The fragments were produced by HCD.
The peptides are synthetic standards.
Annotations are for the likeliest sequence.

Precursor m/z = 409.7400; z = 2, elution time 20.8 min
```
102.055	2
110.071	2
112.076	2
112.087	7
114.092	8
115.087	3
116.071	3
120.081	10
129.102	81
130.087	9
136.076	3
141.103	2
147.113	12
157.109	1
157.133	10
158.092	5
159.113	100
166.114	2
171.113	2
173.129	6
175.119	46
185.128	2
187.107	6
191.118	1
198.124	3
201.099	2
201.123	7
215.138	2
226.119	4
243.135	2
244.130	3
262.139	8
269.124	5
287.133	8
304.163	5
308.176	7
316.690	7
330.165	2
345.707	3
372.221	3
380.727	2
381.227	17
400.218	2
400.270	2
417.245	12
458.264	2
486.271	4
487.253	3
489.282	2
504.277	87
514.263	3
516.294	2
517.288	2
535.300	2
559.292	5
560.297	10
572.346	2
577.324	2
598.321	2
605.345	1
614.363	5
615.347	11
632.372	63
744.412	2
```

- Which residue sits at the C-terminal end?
  Arginine (R)

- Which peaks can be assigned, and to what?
  175.119 y1; 304.163 y2; 417.245 y3; 504.277 y4; 632.372 y5; 316.690 y5(2+); 187.107 b2; 157.109 y1-H2O; 158.092 y1-NH3; 287.133 y2-NH3; 400.218 y3-NH3; 486.271 y4-H2O; 487.253 y4-NH3; 244.130 y4-NH3(2+); 614.363 y5-H2O; 615.347 y5-NH3; 308.176 y5-NH3(2+); 159.113 a2; 173.129 int. SL-CO; 201.123 int. SL; 215.138 int. LE-CO; 243.135 int. LE; 330.165 int. SLE; 458.264 int. KSLE; 102.055 Imm-E; 112.087 Imm-R-NH3

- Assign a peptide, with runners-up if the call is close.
  SVKSLER
Estimated probability: 99%
Other candidates: n/a

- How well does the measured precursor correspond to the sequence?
  The computed m/z is 409.7402; the error is therefore -0.4 ppm.